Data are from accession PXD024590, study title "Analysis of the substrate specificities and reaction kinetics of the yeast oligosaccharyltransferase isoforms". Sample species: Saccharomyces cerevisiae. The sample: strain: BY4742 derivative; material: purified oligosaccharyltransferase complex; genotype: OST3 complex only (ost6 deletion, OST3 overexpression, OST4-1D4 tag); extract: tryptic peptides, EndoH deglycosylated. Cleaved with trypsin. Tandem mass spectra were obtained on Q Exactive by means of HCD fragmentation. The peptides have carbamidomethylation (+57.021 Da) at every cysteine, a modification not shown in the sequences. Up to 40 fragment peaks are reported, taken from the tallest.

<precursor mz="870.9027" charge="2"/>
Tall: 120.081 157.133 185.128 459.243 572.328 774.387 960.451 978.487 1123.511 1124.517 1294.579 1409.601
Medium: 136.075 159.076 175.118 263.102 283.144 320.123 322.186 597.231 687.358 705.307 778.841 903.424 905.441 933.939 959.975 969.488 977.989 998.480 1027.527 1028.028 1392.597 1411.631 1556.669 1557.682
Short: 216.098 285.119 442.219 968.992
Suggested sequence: AIFDGNYGESDIHFR, 99%
Mass error: +0.3 ppm; Protein: Nucleoporin POM152 (POM152, P39685); Measured neutral mass: 1739.791 Da; Order not shown by the fragments: A1-I2, G5-N6
Peak labels:
- 175.118: y1
- 322.186: y2
- 459.243: y3
- 572.328: y4
- 687.358: y5
- 774.387: y6
- 903.424: y7
- 960.451: y8
- 1123.511: y9
- 1294.579: y11
- 1409.601: y12
- 705.307: y12++
- 1556.669: y13
- 778.841: y13++
- 185.128: b2
- 442.219: y3-NH3
- 157.133: a2
- 263.102: internal FD
- 320.123: internal FDG
- 120.081: Imm-F
- 136.075: Imm-Y
- 1124.517: y9 isotope
- 1557.682: y13 isotope